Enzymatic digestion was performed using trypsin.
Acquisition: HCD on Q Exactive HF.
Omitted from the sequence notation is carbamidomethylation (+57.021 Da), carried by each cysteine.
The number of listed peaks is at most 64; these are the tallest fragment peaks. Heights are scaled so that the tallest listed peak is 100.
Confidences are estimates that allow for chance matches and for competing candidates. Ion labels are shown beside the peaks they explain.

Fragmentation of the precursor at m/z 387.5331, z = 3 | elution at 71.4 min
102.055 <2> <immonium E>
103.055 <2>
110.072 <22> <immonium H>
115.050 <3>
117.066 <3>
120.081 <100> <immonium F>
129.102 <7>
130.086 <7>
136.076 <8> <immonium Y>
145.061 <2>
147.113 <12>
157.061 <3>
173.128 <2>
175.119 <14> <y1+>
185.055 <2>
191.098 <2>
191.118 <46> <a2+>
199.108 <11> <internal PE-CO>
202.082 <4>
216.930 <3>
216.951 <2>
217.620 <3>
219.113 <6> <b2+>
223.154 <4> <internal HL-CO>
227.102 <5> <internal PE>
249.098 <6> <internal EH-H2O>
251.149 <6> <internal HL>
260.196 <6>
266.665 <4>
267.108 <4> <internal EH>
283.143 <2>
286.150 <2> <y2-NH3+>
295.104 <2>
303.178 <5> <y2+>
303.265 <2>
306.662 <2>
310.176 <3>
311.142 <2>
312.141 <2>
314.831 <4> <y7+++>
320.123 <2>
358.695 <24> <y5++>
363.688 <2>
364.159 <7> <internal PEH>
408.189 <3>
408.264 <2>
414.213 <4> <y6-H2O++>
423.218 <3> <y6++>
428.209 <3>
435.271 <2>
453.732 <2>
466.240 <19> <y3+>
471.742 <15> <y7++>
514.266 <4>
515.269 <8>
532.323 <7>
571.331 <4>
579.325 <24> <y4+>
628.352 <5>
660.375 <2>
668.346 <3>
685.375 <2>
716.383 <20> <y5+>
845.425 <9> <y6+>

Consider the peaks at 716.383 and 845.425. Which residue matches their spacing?
That is a gap of 129.042, so it matches glutamate (E) (residue mass 129.043).

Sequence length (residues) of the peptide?
9 residues long.

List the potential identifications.
AFPEHLYQR (confident, 99%)